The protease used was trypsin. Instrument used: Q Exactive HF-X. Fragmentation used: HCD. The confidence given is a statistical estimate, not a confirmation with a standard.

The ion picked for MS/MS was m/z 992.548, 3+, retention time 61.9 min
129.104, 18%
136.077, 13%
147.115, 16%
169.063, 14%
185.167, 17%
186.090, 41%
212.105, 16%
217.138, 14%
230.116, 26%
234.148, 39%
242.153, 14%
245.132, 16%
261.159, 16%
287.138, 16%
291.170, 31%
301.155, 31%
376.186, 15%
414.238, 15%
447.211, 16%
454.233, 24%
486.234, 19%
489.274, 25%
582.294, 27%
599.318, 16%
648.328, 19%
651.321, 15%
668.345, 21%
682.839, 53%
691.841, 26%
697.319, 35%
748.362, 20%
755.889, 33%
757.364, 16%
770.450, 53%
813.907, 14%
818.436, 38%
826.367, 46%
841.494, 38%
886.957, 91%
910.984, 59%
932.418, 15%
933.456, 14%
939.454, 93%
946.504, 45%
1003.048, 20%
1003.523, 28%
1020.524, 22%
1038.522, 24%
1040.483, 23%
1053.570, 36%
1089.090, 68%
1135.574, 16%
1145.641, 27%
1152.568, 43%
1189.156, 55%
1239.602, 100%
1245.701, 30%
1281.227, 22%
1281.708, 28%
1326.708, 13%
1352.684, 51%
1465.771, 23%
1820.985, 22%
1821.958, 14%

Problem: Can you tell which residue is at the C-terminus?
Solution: Residue: lysine (K).

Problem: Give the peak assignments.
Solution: {"129.104": "y1-H2O", "147.115": "y1", "169.063": "b2-NH3", "186.090": "b2", "234.148": "y2", "287.138": "b3", "301.155": "int TQA", "414.238": "int TQAL", "486.234": "b5", "582.294": "b6-NH3", "599.318": "b6", "648.328": "y6", "668.345": "b7-H2O", "818.436": "y8", "910.984": "y17++", "933.456": "y9", "946.504": "y18++", "1003.048": "y19++", "1053.570": "y20++", "1089.090": "y21++", "1145.641": "y22++", "1189.156": "y23++", "1245.701": "y24++"}

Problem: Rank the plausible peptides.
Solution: GQTQALSIATLAPLGEHQIIDGLGLEDSK
Confidence: good
Could also be: none close

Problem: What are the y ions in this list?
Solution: y1, y2, y6, y8, y9, y17, y18, y19, y20, y21, y22, y23 and y24.

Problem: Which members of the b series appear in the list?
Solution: b2, b3, b5 and b6.

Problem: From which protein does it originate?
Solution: Polyribonucleotide nucleotidyltransferase (pnp, A0AAW9JXG9, Carnobacterium maltaromaticum), residues 350 to 378.